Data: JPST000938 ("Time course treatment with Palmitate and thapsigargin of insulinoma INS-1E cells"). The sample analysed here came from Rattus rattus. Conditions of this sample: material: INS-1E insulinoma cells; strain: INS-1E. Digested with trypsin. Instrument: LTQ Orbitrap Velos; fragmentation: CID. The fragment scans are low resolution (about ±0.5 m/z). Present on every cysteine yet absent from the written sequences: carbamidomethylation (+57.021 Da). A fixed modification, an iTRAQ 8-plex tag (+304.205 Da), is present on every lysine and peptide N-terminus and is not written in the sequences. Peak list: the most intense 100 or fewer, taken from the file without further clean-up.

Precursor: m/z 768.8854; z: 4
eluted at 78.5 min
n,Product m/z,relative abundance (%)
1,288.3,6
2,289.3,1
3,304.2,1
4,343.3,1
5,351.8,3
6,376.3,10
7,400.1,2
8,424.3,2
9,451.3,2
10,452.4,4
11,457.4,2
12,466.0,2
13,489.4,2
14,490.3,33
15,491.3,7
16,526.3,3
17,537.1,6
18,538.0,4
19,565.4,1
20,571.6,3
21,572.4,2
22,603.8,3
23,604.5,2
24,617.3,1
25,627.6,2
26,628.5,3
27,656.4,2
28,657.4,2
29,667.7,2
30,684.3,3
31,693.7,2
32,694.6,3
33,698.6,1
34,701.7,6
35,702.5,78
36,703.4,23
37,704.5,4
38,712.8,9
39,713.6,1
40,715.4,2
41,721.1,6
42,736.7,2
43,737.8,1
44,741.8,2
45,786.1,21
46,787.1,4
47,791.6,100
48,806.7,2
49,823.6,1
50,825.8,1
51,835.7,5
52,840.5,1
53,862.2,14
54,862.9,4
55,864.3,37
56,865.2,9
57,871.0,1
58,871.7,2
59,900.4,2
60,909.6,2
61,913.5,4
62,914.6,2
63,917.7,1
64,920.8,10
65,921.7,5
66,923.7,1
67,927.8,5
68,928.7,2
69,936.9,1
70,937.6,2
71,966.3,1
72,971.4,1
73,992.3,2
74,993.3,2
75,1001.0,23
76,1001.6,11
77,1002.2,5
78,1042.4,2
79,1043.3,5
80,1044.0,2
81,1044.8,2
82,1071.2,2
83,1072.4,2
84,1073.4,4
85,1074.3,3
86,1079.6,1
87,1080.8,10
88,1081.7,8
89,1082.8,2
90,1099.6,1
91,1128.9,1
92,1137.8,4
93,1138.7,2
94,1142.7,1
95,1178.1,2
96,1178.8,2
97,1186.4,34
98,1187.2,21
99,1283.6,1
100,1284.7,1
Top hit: ANPDPNCCLGVFGLSLYTTERDLR (confident, 99%)
Mods: only the fixed ones
Elemental formula: C125[13C]7H210N37[15N]O42S2
Precursor mass error: +0.4 ppm
Bond coverage: 13 of 23
Protein: Transformer-2 protein homolog beta (Tra2b, P62997)
Order not fixed by the main ion series: P3-D4, G13-L14, S15-D22, L23-R24
Fragment assignments: y2+ (288.3), y10++ (627.6), y12++ (712.8), y13++ (786.1), y14++ (835.7), y15++ (864.3), y16++ (920.8), y17++ (1001.0), y18++ (1080.8), y19++ (1137.8), y20++ (1186.4), y22+++ (862.2), b1+ (376.3), b2+ (490.3), b4+ (702.5), b6+ (913.5), b7+ (1073.4), b16-H2O++ (1001.6), b2+ M+1 (491.3), b4+ M+1 (703.4), b6+ M+1 (914.6), b7+ M+1 (1074.3)